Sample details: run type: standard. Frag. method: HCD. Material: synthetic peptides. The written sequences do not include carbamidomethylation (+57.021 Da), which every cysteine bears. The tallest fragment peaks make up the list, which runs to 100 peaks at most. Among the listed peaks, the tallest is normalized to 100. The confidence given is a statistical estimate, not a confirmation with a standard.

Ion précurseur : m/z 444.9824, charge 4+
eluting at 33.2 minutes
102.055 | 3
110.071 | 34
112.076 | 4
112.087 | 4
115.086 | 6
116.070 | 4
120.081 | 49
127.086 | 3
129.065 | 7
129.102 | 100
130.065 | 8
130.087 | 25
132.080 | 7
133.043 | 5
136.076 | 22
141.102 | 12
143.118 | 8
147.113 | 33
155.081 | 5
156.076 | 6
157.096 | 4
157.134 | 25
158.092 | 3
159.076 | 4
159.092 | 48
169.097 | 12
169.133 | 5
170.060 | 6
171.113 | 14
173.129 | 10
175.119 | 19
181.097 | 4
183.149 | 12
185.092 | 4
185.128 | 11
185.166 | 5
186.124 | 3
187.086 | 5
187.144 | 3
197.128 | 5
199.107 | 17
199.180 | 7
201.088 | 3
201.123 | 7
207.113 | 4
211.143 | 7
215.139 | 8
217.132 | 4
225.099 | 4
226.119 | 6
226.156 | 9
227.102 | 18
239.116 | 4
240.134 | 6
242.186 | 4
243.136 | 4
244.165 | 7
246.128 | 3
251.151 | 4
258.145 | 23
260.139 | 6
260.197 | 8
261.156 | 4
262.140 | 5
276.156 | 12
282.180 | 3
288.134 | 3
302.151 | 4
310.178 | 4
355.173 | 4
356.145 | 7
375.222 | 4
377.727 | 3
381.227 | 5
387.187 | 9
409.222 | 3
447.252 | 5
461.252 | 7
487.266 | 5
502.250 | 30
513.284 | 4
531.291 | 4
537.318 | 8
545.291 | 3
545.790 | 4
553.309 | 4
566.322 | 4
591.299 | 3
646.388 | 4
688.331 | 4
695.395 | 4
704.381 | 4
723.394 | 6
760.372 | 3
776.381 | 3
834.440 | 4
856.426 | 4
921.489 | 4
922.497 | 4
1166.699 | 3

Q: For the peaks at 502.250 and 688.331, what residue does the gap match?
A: Observed difference: 186.081. Matching residue: tryptophan (W). Residue mass: 186.079.

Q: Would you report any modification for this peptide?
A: The answer is no.

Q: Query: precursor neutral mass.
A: 1775.900 Da, which is the difference m/z − 1.00728 multiplied by 4.

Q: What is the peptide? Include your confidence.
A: PTWKALSHPAWPEEK
Reliability: high, 99%

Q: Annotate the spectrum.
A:
| m/z | ion |
|---|---|
| 129.10 | y1-H2O |
| 159.09 | W immonium |
| 110.07 | H immonium |
| 147.11 | y1 |
| 502.25 | y4 |
| 130.09 | y1-NH3 |
| 258.15 | y2-H2O |
| 199.11 | b2 |
| 171.11 | a2 |
| 276.16 | y2 |
| 387.19 | y3-H2O |
| 356.15 | internal-PEE |
| 461.25 | b8²⁺ |
| 487.27 | internal-TWKA |
| 856.43 | y7 |
| 922.50 | b8 iso1 |
| 688.33 | y5 |
| 921.49 | b8 |
| 181.10 | b2-H2O |
| 545.79 | b10²⁺ iso1 |
| 513.28 | b4 |
| 409.22 | internal-ALSH |
| 545.29 | b10²⁺ |
| 102.06 | E immonium |

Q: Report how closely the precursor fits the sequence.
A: The m/z should be 444.9822 in theory, so the error is +0.6 ppm.

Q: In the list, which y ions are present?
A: y1, y2, y4, y5 and y7.